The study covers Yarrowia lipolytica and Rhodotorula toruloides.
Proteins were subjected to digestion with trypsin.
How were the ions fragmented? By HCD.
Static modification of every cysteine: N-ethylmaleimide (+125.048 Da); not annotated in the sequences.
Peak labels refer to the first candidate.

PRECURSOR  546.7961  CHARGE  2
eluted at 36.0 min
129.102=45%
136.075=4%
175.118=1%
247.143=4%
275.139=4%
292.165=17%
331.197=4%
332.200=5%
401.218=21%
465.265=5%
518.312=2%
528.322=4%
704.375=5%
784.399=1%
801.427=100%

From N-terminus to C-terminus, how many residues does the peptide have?
9 residues.

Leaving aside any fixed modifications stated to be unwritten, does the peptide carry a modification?
None.

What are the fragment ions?
- y1 +R, 175.118
- y4 +MVL, 518.312
- y6 +GE, 704.375
- y7 +P, 801.427
- y7^2+, 401.218
- y8^2+ +K, 465.265
- b2 +YK, 292.165
- y7-NH3, 784.399
- b2-NH3, 275.139
- imm(Y), 136.075

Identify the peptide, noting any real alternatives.
YKPGEMVLR (almost certain)

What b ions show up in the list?
b2.

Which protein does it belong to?
glutamine--tRNA ligase (RHTO0S_06e09406g, A0A061B4Y7, Rhodotorula toruloides), residues 395 to 403; it is shared, with other genes numbering 2.